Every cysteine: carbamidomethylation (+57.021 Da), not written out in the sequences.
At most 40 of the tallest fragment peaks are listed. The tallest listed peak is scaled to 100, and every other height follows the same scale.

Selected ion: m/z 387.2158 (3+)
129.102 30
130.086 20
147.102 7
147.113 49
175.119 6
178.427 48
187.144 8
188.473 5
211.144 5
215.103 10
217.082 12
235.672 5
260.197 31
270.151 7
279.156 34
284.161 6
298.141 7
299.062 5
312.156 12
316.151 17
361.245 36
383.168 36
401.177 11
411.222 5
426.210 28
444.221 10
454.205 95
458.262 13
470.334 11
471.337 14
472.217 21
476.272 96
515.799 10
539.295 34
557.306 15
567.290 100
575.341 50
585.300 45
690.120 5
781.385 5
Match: EDRALVDTLK
Chance of being right: 99%
Chemical formula: C49H86N14O18 | Precursor error: +1.0 ppm | Share of listed intensity explained: 75% | Bonds covered: 8 of 9 | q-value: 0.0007 | Protein: Apolipoprotein B-100 (APOB, P04114) | Residues the ladder does not order: D2-R3
Identified fragments: 129.10 is y1-H2O, 130.09 is y1-NH3, 147.11 is y1, 215.10 is internal VD, 217.08 is a2, 260.20 is y2, 298.14 is internal VDT-H2O, 316.15 is internal VDT, 361.25 is y3, 383.17 is b3-H2O, 401.18 is b3, 444.22 is a4, 454.21 is b4-H2O, 458.26 is y4-H2O, 472.22 is b4, 476.27 is y4, 515.80 is y9++, 557.31 is a5, 567.29 is b5-H2O, 575.34 is y5, 585.30 is b5, 781.39 is b7-H2O

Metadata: The sample analysed here came from Homo sapiens. Sample details: material: synovial fluid, immunoprecipitated; clinical group: rheumatoid arthritis. The proteins had been digested by trypsin. How were the spectra acquired? On Orbitrap Fusion Lumos, using HCD.